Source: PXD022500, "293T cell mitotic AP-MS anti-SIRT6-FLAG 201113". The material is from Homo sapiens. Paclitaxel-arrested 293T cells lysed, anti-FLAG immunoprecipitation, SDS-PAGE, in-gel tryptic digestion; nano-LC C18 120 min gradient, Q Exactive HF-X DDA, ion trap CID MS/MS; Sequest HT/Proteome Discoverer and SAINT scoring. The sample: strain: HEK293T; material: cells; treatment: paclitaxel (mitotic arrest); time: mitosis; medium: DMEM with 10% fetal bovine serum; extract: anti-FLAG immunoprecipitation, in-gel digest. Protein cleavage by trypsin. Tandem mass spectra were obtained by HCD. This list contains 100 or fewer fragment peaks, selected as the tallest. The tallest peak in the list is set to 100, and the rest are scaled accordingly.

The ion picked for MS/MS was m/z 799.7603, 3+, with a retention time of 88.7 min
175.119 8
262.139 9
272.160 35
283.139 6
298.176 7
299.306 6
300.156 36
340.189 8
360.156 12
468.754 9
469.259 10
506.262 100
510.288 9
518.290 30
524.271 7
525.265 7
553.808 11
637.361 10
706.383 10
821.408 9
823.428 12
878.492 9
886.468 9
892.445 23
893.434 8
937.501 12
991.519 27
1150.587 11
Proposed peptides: {"(+57.02)-IEPLSPELVAAASAVADSLPFDK": "speculative", "IE(+57.02)PLSPELVAAASAVADSLPFDK": "speculative"}
Same sequence; the site is what is uncertain.
Peak assignments (top candidate): 262.139: y2 | 272.160: a2 | 298.176: int PLS | 300.156: b2 | 340.189: int EPL | 360.156: int PFD | 506.262: y4 | 510.288: b4 | 524.271: int PLSPE | 637.361: int PLSPEL | 706.383: y6 | 821.408: y7 | 823.428: b7 | 892.445: y8 | 991.519: y9